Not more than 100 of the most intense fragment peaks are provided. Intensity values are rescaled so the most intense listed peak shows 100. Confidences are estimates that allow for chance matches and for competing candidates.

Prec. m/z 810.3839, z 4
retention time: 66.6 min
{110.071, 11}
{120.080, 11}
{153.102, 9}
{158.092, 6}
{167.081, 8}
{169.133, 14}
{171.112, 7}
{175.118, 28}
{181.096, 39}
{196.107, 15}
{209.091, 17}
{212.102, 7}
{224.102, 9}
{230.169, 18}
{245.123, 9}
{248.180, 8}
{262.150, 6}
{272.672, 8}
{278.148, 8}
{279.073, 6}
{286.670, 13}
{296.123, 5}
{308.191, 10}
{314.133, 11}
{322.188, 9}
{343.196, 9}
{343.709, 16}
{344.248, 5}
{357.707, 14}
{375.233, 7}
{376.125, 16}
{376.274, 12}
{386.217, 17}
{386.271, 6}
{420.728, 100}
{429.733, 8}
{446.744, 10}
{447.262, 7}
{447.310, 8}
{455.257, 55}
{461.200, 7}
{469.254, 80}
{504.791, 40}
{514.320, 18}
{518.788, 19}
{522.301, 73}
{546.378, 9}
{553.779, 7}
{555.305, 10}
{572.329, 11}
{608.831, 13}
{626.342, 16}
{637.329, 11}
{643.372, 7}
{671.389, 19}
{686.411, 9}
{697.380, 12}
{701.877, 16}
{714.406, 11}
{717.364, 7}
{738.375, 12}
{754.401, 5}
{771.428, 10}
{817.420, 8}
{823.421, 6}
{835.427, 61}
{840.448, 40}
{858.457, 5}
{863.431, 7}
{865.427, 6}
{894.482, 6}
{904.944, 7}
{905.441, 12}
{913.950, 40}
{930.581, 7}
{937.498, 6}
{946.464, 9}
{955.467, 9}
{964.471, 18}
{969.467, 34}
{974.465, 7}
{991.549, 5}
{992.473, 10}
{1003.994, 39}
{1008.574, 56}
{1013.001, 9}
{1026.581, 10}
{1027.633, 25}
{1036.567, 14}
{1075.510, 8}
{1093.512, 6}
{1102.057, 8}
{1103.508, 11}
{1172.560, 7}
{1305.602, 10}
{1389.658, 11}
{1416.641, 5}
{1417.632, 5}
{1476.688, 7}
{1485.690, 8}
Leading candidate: (tmt)-RGEAAGS(ph)PVPT(ph)PPRSPAQEEPTDFLSR, probability 0.95
PTMs: a TMT 6/10/11-plex tag on the N-terminus, phosphorylation on S7 and phosphorylation on T11
Elemental formula: C130[13C]4H215N38[15N]O50P2
Calculated mass: 3237.5060 Da
Precursor mass error: +0.2 ppm
Backbone bonds with an ion: 18 of 26
Protein match: Bcl-2-like protein 12 (BCL2L12, Q9HB09)
Location: 23-49
Protein's organism: Homo sapiens
Neutral mass: 3237.506 Da
Peak labels:
120.080: imm(F)
158.092: y(1)-17
175.118: y(1)
230.169: whole tag
245.123: y(2)-17
262.150: y(2)
279.073: PT(ph) internal
286.670: b(3)^2
296.123: PTD-18 internal
314.133: PTD internal
322.188: b(4)^2
357.707: b(5)^2
375.233: y(3)
376.125: PT(ph)P internal
386.217: b(6)^2
386.271: b(1)
420.728: b(7)-98^2
461.200: b(7)-17^2
469.254: b(8)-98^2
518.788: b(9)-98^2
522.301: y(4)
555.305: b(3)-17
572.329: b(3)
626.342: b(4)-17
637.329: y(5)
643.372: b(4)
686.411: a(5)
697.380: b(5)-17
714.406: b(5)
738.375: y(6)
754.401: b(6)-17
771.428: b(6)
817.420: y(7)-18
835.427: y(7)
840.448: b(7)-98
865.427: y(15)^2
904.944: y(16)-18^2
905.441: y(16)-17^2
913.950: y(16)^2
937.498: b(8)-98
946.464: y(8)-18
955.467: y(17)-98^2
964.471: y(8)
1003.994: y(18)-98^2
1036.567: b(9)-98
1075.510: y(9)-18
1093.512: y(9)
1102.057: y(20)-98^2
1389.658: y(12)
1476.688: y(13)

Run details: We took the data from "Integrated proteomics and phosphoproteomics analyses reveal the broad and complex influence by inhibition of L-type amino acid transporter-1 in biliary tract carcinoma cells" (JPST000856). Sample organism: Homo sapiens. Four biliary tract cancer cell lines were treated with the LAT1-specific inhibitor JPH203 to examine changes in protein expression and phosphorylation signalling. Treated and control samples of each cell line were labelled with tandem mass tags and analysed as whole proteome and as IMAC-enriched phosphoproteome, each labelled set split into several fractions. The sample: strain: KKU-100; material: biliary tract cancer cells; extract: IMAC phosphopeptide enrichment. Proteins were subjected to digestion with trypsin. Data acquired on Q Exactive.